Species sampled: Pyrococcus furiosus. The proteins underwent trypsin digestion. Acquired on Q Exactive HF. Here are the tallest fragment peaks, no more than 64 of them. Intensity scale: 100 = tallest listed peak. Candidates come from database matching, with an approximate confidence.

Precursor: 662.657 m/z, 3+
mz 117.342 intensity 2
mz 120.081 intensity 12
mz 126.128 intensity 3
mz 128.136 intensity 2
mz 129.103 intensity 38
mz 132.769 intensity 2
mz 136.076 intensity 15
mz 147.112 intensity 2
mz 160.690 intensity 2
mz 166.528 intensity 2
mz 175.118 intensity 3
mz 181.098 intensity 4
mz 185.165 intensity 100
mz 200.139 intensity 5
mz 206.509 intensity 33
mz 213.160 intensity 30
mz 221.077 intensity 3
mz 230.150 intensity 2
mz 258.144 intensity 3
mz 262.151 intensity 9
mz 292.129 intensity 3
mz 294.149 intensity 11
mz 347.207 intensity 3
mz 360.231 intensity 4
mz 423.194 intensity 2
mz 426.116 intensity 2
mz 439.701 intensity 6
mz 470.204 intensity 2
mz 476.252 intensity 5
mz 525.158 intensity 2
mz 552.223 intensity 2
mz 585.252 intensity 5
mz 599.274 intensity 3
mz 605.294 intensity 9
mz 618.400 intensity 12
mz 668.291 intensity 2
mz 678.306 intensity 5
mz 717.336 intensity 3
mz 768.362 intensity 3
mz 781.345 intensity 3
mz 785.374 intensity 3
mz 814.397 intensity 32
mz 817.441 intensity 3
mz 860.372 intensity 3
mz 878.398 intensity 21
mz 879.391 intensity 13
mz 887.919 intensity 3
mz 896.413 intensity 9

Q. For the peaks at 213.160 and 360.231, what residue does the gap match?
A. Peak-to-peak difference 147.071; matches phenylalanine (F), residue mass 147.068.

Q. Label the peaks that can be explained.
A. a2 (185.165), y1-H2O (129.103), y7-CH4SO (814.397), b2 (213.160), y7 (878.398), immonium Y (136.076), immonium F (120.081), y2 (294.149), y7^2 (439.701), int AK (200.139), int FAKE (476.252), y9^2 (585.252), b3 (360.231), int YQ (292.129), b7 (817.441), y6 (781.345), y7-H2O (860.372), int FAK (347.207), int KE (258.144), y1 (147.112), y4 (552.223), y3 (423.194), y2-CH4SO (230.150)

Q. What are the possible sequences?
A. VIFAKEEYQPTQEEM[+15.9949]K
Posterior probability: 0.99

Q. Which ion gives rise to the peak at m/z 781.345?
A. The signal at m/z 781.345 is annotated y6: the last 6 residues (TQEEMK), charge 1+.